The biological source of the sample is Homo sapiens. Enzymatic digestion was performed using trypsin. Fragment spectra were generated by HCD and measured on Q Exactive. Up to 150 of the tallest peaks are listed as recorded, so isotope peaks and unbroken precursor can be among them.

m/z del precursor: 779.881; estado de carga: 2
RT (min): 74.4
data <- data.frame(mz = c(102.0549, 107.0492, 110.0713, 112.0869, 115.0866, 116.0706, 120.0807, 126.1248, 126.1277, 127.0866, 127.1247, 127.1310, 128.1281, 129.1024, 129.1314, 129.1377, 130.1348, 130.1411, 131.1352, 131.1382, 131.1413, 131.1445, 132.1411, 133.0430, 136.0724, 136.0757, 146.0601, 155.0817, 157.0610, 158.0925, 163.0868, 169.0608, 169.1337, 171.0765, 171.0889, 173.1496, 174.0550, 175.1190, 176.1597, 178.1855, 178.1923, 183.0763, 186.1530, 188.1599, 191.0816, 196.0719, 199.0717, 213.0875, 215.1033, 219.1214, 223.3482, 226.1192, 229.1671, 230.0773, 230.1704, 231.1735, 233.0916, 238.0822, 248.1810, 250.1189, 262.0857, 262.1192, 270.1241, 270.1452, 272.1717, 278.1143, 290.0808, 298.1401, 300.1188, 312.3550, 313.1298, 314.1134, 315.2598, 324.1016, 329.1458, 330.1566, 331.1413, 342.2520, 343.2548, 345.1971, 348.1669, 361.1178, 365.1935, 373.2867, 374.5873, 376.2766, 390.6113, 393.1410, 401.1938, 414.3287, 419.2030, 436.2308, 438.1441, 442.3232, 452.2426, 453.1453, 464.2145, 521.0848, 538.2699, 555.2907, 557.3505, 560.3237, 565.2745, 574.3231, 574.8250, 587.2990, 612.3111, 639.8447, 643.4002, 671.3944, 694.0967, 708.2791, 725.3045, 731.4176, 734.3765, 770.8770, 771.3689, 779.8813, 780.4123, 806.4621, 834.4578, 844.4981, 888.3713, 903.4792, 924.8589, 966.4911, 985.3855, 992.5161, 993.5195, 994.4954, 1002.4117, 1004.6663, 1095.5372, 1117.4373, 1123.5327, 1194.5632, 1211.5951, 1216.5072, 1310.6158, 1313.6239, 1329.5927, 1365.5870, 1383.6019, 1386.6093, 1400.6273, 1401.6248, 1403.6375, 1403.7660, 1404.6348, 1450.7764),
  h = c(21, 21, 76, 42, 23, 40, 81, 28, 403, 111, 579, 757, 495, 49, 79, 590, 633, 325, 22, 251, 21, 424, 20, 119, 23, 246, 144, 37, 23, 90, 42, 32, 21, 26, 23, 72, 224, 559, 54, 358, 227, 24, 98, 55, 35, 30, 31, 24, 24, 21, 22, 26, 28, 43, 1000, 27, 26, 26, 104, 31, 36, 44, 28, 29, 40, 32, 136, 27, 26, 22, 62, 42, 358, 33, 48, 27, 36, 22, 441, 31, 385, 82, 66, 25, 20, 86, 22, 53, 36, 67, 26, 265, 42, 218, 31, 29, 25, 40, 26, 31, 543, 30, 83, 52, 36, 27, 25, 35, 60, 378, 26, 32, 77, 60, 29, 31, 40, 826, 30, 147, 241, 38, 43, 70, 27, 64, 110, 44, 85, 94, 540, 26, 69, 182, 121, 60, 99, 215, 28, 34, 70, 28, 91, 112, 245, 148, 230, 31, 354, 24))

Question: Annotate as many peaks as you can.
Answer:
cleaved tag 230.1704
precursor 2+ 779.8813
tag reporter 127.1310
tag reporter 130.1348
tag reporter 129.1377
tag reporter 127.1247
y1 175.1190
b3 557.3505
y7 1002.4117
tag reporter 128.1281
b1 343.2548
tag reporter 131.1445
tag reporter 126.1277
y2-NH3 348.1669
b4 671.3944
a1 315.2598
tag reporter 130.1411
y3 436.2308
tag reporter 131.1382
imm(Y) 136.0757
b5 834.4578
b2 442.3232
y9 1216.5072
y8 1117.4373
a5 806.4621
int(C(+57.02)E) 290.0808
b7 1123.5327
imm(C(cam)) 133.0430
y7-NH3 985.3855
b6 994.4954
y1-NH3 158.0925
y4 565.2745
int(C(+57.02)EA) 361.1178
tag reporter 129.1314
y5 725.3045
a7 1095.5372
a2 414.3287
y2 365.1935
a6 966.4911
b8 1194.5632
a4 643.4002
int(DNY) 393.1410
int(VDN) 329.1458
int(AW(+3.99)) 262.1192
int(DN) 230.0773
y6 888.3713
imm(R-NH3) 112.0869
int(NYC(+57.02)) 438.1441
precursor-NH3 2+ 771.3689
int(C(+57.02)E-CO) 262.0857
int(YC(+57.02)) 324.1016
int(NY) 278.1143
y5-NH3 708.2791
precursor-H2O 2+ 770.8770
int(NY-CO) 250.1189
int(YC(+57.02)E) 453.1453
tag reporter 126.1248
cleaved tag isotope 231.1735
y3-NH3 419.2030
int(VD) 215.1033
tag reporter 131.1352
tag reporter 131.1413
imm(E) 102.0549
tag reporter isotope 132.1411

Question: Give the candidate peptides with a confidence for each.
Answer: (+229.16)-LVDNYC(+57.02)EAW(+3.99)R
Confidence in the match: strong